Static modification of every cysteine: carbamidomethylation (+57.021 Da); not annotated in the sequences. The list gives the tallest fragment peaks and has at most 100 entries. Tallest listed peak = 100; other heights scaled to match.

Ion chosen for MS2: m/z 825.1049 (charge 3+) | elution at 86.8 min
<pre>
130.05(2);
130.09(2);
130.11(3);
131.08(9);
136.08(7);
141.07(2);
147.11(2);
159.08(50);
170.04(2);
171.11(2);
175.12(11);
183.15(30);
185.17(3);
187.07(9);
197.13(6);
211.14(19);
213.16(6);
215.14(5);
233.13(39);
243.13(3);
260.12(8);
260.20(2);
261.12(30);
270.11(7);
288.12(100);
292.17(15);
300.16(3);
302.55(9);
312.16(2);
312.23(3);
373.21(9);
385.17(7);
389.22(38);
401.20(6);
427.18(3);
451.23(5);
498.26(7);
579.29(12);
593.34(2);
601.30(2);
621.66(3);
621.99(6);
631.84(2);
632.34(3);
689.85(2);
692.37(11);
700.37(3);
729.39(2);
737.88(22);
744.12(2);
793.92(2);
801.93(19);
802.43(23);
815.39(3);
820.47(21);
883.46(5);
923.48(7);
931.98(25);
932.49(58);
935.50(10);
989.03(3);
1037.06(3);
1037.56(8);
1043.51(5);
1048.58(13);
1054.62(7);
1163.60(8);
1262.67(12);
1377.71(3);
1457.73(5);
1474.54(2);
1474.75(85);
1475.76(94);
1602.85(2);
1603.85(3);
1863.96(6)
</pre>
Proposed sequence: TGEIPIPYKPDVDLDKIQFER - 99%
Molecular formula: C113H177N27O35
Monoisotopic mass: 2472.2900 Da
Mass error: +1.1 ppm
Protein: Desiccation protectant protein Lea14 isogeny (KK1_047339, A0A151QP34)
Location: 169-189
Precursor neutral mass: 2472.293 Da
Residues whose order the peaks leave open: T1-G2, F19-E20
Peaks accounted for:
175.12 y1
451.23 y3
579.29 y4
692.37 y5
820.47 y6
935.50 y7
1048.58 y8
1163.60 y9
1262.67 y10
631.84 y10^2
1377.71 y11
1474.75 y12
737.88 y12^2
1602.85 y13
801.93 y13^2
883.46 y14^2
931.98 y15^2
1037.06 y17^2
159.08 b2
288.12 b3
401.20 b4
498.26 b5
1457.73 y12-NH3
923.48 y15-NH3^2
141.07 b2-H2O
270.11 b3-H2O
131.08 a2
260.12 a3
373.21 a4
183.15 internal-IP-CO
187.07 internal-GE
211.14 internal-IP
215.14 internal-EI-CO
233.13 internal-PY-CO
243.13 internal-EI
261.12 internal-PY
292.17 internal-YK
300.16 internal-GEI
312.16 internal-PDV
389.22 internal-PYK
427.18 internal-PDVD
601.30 internal-PYKPD
700.37 internal-PYKPDV
136.08 Imm-Y
632.34 y10^2+i
802.43 y13^2+i
1475.76 y12+i
1603.85 y13+i

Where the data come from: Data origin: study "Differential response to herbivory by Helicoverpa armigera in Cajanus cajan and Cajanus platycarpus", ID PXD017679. The sample was taken from Cajanus cajan. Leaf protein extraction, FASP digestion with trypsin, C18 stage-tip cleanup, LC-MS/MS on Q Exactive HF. Sample conditions: material: leaf. Enzymatic digestion was performed using trypsin. The experiment used Q Exactive HF as its mass spectrometer.